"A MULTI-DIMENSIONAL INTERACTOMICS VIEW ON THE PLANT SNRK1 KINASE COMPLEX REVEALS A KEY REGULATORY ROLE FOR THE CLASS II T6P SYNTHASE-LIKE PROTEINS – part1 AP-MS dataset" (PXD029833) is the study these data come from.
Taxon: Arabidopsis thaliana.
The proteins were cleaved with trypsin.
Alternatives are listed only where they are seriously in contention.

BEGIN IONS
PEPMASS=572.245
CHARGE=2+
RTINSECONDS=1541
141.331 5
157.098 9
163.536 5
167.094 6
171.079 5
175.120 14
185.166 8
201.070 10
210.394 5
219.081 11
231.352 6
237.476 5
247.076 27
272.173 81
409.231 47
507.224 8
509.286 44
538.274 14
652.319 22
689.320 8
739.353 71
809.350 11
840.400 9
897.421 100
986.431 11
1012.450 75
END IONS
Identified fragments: y8 897.421, y2 272.173, y9 1012.450, y6 739.353, y3 409.231, b2 247.076, y5 652.319, y4 538.274, y1 175.120, a2 219.081, y7 840.400
Call: MDGTSNEHPR, 0.99
Mods: none | Calculated monoisotopic mass: 1142.4775 Da | Matched intensity: 76% | Bonds covered: 9 of 9 | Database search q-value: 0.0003 | From protein: Protein disulfide isomerase-like 1-3 (PDIL1-3, Q8VX13) | Location: 495-504 | Precursor neutral mass: 1142.475 Da | Residues the ladder does not order: none